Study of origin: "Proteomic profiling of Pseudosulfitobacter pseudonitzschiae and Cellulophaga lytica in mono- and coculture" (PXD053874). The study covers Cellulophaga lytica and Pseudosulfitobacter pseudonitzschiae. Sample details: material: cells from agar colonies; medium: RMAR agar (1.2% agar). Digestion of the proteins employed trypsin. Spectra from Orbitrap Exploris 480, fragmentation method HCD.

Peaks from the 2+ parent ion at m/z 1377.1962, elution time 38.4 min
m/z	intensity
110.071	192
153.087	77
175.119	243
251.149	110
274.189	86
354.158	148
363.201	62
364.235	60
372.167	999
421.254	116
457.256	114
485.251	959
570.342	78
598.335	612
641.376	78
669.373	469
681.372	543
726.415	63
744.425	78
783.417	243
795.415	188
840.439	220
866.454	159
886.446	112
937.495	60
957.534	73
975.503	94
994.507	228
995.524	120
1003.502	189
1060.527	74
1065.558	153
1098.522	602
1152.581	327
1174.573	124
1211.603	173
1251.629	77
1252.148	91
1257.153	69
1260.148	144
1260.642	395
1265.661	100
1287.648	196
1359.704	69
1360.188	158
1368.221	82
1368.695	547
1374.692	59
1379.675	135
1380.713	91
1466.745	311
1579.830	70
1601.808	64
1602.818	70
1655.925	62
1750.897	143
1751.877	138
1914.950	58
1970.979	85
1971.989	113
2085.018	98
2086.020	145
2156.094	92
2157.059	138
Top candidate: SFHLLANGYGNISNLSAGAANPYFVR
Confidence in the match: 99%
Lower-ranked matches: none close
PTMs: none
Formula: C125H185N35O36
Calculated monoisotopic mass: 2752.3721 Da
Error: +2.1 ppm
Matched intensity: 79%
Matched peaks: 110.071 -> imm. H, 175.119 -> y1, 251.149 -> int. HL, 274.189 -> y2, 354.158 -> b3-H2O, 364.235 -> int. HLL, 372.167 -> b3, 421.254 -> y3, 457.256 -> a4, 485.251 -> b4, 570.342 -> a5, 598.335 -> b5, 641.376 -> a6, 669.373 -> b6, 681.372 -> y5, 783.417 -> b7, 795.415 -> y6, 840.439 -> b8, 866.454 -> y7, 937.495 -> y8, 975.503 -> a9, 994.507 -> y9, 1003.502 -> b9, 1060.527 -> b10, 1065.558 -> y10, 1152.581 -> y11, 1174.573 -> b11, 1251.629 -> y24-NH3^2+, 1260.148 -> y24^2+, 1260.642 -> y24^2+ 13C, 1265.661 -> y12, 1287.648 -> b12, 1368.695 -> precursor-NH3^2+, 1374.692 -> b13, 1466.745 -> y14, 1579.830 -> y15, 1601.808 -> b15, 1602.818 -> b15 13C, 1750.897 -> y17, 1970.979 -> y19, 1971.989 -> y19 13C, 2085.018 -> y20, 2086.020 -> y20 13C